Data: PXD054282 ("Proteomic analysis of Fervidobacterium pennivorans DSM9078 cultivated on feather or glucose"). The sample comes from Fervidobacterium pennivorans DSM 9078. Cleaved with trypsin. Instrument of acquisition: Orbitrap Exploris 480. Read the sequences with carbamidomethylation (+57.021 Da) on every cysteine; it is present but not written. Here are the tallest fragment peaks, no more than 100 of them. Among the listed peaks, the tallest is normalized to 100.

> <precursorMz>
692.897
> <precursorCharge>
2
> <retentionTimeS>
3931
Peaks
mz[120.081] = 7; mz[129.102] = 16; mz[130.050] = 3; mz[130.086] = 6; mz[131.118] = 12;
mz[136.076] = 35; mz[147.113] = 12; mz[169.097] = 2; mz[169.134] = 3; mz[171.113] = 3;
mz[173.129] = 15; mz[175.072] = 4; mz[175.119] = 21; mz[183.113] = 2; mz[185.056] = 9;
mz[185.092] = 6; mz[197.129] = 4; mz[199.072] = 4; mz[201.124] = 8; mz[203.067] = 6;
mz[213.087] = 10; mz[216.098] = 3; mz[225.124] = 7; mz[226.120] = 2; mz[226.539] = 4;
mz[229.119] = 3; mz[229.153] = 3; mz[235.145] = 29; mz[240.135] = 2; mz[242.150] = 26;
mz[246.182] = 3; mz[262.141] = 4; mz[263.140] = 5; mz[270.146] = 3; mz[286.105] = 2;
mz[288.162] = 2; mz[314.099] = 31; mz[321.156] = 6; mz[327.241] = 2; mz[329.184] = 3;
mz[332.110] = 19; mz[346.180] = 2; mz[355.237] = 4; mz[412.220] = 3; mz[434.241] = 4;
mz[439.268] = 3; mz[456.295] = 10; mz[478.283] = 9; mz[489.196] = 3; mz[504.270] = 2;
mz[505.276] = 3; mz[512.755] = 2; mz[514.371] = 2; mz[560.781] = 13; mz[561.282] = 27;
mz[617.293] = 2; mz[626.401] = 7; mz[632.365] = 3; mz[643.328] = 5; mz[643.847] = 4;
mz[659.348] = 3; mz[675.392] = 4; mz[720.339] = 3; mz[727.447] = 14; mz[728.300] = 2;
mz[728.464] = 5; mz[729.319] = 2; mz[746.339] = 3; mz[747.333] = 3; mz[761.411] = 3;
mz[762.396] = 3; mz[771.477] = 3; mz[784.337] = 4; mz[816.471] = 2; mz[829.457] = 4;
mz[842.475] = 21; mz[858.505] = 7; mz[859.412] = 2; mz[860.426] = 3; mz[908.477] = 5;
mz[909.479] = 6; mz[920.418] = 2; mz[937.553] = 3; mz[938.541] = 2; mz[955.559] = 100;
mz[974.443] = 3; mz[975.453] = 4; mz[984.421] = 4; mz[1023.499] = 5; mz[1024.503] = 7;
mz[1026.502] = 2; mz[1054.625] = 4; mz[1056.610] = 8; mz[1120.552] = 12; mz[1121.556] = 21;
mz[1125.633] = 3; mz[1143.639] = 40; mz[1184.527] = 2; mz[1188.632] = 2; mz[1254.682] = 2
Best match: IQSTIDTGLPAIR
Confidence: 0.45
Runners-up: IQSTIDTGLPALR - 0.45
These differ only by I and L, which have the same mass.
Neutral mass: 1383.779 Da
Fragment annotation (top candidate):
175.119  y_1
225.124  b_2-NH3
242.150  b_2
329.184  b_3
412.220  b_4-H2O
439.268  y_4-NH3
456.295  y_4
478.283  y_9 2+
626.401  y_6
727.447  y_7
842.475  y_8
937.553  y_9-H2O
938.541  y_9-NH3
955.559  y_9
1056.610  y_10
1125.633  y_11-H2O
1143.639  y_11
1254.682  y_12-NH3